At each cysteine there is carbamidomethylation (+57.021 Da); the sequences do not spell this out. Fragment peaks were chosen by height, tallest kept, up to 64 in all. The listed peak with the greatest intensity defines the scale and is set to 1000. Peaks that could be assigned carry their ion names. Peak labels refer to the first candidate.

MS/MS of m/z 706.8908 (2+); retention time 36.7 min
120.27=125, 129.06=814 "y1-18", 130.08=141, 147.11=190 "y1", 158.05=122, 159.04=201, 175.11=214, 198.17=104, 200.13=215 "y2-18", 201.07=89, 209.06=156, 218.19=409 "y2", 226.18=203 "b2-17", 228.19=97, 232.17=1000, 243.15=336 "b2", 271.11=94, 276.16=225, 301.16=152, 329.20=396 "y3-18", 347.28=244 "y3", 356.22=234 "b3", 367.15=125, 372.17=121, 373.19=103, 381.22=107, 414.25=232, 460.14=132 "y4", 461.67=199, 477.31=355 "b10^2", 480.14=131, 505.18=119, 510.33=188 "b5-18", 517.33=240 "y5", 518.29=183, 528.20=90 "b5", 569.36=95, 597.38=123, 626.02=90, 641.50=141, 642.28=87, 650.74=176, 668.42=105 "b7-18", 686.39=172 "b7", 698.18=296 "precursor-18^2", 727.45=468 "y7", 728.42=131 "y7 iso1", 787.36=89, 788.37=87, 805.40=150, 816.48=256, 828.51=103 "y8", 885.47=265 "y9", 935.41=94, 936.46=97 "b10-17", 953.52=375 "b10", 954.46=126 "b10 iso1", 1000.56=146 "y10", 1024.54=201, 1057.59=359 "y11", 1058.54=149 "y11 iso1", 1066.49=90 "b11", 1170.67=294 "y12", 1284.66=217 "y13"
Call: KNIGDGTPLGLEAK
P(correct): 99%
PTMs: none | Formula: C61H105N17O21 | Calculated monoisotopic mass: 1411.7671 Da | Matched intensity: 57% | Protein: Adenylate kinase (adk, A0QSH8) | Organism: Mycolicibacterium smegmatis

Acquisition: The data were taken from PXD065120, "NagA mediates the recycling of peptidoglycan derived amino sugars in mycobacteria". The sample originates from Mycolicibacterium smegmatis. Sample details: material: whole cells; medium: Middlebrook 7H9; time: mid-exponential phase (OD600 0.8); genotype: wild type. The protein sample was treated with trypsin for digestion. Recorded on Orbitrap Fusion. Fragment tolerance: 0.5 m/z.